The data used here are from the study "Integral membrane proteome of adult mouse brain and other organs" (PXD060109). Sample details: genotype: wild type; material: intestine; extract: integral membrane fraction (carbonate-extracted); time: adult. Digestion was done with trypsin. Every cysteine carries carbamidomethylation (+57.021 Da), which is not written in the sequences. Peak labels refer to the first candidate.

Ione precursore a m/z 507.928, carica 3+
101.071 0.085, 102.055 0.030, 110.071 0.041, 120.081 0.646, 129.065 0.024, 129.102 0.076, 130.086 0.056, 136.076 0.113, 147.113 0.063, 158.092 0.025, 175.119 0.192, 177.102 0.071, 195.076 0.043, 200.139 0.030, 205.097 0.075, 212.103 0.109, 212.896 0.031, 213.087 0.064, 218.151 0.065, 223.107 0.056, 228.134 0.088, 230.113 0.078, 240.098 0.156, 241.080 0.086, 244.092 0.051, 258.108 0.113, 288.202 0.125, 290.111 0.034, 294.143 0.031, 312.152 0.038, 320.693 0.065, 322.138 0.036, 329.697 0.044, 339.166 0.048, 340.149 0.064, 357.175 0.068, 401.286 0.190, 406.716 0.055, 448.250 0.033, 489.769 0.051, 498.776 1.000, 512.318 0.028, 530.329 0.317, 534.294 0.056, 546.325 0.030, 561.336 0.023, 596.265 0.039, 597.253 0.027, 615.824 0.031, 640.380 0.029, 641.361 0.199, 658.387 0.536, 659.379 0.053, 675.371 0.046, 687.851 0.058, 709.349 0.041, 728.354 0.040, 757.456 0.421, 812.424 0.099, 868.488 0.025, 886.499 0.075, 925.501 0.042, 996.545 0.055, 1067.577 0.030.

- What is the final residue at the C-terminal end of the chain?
  K, lysine.

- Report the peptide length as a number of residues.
  14 amino acid residues.

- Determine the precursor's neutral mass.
  The value is 1520.762 Da, the product of (m/z − 1.00728) and 3.

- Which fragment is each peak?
  147.113 [y1] | 218.151 [y2] | 546.325 [y5] | 675.371 [y6] | 812.424 [y7] | 406.716 [y7++] | 925.501 [y8] | 996.545 [y9] | 498.776 [y9++] | 1067.577 [y10] | 534.294 [y10++] | 615.824 [y11++] | 687.851 [y13++] | 205.097 [b2] | 129.102 [y1-H2O] | 130.086 [y1-NH3] | 200.139 [y2-H2O] | 489.769 [y9-H2O++] | 177.102 [a2] | 244.092 [int(EN)] | 322.138 [int(SYA)] | 102.055 [E immonium] | 110.071 [H immonium] | 120.081 [F immonium] | 136.076 [Y immonium]

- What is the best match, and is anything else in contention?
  {"FGSYAALHENTLAK": "secure"}